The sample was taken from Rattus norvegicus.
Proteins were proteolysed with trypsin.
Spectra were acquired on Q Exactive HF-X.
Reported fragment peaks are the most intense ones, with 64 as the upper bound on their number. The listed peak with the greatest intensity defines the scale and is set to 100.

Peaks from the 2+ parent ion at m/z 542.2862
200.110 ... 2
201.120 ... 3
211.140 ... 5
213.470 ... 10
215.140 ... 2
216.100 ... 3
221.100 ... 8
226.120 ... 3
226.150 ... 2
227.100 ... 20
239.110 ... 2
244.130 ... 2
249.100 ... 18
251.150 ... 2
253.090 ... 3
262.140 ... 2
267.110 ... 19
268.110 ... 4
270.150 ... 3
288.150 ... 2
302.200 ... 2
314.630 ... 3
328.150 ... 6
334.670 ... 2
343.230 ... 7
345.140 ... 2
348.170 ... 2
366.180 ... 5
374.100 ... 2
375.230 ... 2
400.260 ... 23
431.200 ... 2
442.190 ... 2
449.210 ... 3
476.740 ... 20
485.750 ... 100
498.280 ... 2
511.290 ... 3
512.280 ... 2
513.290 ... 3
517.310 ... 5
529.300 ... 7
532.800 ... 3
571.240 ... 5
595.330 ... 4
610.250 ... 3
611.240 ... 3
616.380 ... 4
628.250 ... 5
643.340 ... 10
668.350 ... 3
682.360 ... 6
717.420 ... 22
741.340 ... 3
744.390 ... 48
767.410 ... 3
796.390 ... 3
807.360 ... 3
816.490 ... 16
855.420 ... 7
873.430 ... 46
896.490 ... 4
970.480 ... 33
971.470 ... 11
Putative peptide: IPETNEGPVK [99%]
Precursor mass error: -2.7 ppm
Share of listed intensity explained: 61%
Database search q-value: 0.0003
Protein: Protein disulfide-isomerase A3 (Pdia3, P11598)
Location: 370-379
Species: Rattus norvegicus
Neutral mass: 1082.558 Da
Peptide ends: one end was not made by the enzyme
Order taken from the database: P8-K10
Ion assignments: 485.75 = y9²⁺, 744.39 = y7, 873.43 = y8, 970.48 = y9, 400.26 = y4, 476.74 = y9-H2O²⁺, 227.10 = PE internal, 643.34 = y6, 343.23 = y3, 855.42 = y8-H2O, 529.30 = y5, 328.15 = PET internal, 211.14 = b2, 741.34 = b7, 511.29 = y5-H2O, 442.19 = PETN internal, 512.28 = y5-NH3, 345.14 = ETN internal